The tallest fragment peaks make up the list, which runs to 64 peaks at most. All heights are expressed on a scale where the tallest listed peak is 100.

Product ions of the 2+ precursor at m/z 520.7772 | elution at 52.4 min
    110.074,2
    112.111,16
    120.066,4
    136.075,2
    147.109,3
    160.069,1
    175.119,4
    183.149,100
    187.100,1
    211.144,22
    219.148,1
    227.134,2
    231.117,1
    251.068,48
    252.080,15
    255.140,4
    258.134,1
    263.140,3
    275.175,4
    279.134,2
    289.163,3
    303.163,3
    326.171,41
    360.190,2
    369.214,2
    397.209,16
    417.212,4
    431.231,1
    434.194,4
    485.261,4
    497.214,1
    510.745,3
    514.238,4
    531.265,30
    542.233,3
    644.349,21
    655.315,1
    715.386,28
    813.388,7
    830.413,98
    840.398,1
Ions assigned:
175.119 y1 +R
289.163 y2 +N
531.265 y4 +NQ
644.349 y5 +I
715.386 y6 +A
830.413 y7 +D
211.144 b2 +(+26.02)-AL
326.171 b3 +D
397.209 b4 +A
514.238 y4-NH3
813.388 y7-NH3
183.149 a2
369.214 a4
Candidate peptides: {"(+26.02)-ALDAINQNR": "80%"}
Neutral mass: 1039.540 Da

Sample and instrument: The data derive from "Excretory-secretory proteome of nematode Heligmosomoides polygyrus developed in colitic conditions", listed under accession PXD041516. The sample was taken from Heligmosomoides polygyrus bakeri. The sample: material: excretory-secretory products; time: L4 stage (6 days post infection). Proteins were cut into peptides with trypsin. Instrument = LTQ Orbitrap Elite.